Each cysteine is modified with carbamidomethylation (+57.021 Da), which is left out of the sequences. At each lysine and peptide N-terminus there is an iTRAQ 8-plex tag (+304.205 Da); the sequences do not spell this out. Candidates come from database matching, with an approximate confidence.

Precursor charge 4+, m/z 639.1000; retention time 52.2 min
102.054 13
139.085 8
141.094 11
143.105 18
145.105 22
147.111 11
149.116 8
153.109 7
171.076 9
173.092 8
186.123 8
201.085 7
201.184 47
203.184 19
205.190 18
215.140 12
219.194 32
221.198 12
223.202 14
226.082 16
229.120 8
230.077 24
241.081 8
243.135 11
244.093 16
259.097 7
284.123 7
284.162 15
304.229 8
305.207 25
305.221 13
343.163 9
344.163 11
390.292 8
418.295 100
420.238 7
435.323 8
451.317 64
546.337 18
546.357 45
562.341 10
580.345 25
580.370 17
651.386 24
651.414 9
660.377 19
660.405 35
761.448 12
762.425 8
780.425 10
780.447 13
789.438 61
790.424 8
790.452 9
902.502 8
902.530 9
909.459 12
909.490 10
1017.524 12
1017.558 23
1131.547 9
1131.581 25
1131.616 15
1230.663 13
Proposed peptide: LQNELDNVSTLLEEAEK (99%)
Error: -3.4 ppm | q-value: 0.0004 | Source protein: Myosin heavy chain 10 (MYH10, A0ABI7Z1Y0) | Residues: 1306-1322 | Neutral mass: 2552.371 Da
Fragment annotation:
y1	451.317
y2	580.370
y3	651.386
y4	780.447
y5	909.490
b1	418.295
b2	546.357
b3	660.405
b4	789.438
b5	902.530
b6	1017.558
b7	1131.581
b8	1230.663
y2-H2O	562.341
y4-H2O	762.425
a4	761.448
int. EA-CO	173.092
int. EA	201.085
int. TL	215.140
int. NE-H2O	226.082
int. LD	229.120
int. DN	230.077
int. EL	243.135
int. NE	244.093
int. LDN	343.163
immonium E	102.054

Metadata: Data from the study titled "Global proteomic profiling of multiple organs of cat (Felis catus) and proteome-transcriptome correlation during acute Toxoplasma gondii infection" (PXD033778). This sample is of Felis catus origin. Conditions of this sample: time: 7 days post-infection. Proteolysis: trypsin. Instrument of acquisition: TripleTOF 5600.